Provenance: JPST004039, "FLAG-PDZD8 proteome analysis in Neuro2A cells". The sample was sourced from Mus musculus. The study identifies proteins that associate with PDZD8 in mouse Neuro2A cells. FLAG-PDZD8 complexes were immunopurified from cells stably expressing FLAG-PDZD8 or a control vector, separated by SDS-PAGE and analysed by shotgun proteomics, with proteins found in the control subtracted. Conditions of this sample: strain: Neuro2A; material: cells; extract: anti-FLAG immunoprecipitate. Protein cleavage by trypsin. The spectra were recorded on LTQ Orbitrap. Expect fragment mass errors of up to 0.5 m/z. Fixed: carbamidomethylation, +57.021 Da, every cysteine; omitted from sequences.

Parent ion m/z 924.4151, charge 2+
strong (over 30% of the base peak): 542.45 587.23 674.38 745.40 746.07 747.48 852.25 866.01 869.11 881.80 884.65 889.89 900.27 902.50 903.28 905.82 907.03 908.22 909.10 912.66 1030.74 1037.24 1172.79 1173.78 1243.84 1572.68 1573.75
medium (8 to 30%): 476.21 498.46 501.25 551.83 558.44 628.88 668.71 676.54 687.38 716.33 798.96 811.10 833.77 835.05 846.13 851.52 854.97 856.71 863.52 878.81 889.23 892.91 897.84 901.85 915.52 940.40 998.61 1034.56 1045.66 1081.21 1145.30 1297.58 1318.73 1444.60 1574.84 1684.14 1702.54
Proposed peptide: ASAEAREGEEAAAEAEEK
Est. probability: 99%
Mods: none | Theoretical neutral mass: 1846.8181 Da | Error: -1.3 ppm | Bonds covered: 7 of 17
What each peak is: 476.21 y4, 676.54 y6 +AE, 747.48 y7 +A, 889.23 y17++, 901.85 b9, 1030.74 b10 +E, 1172.79 b12 +AA, 587.23 b12++, 1243.84 b13 +A, 558.44 a6 or y11-H2O++, 915.52 precursor-H2O++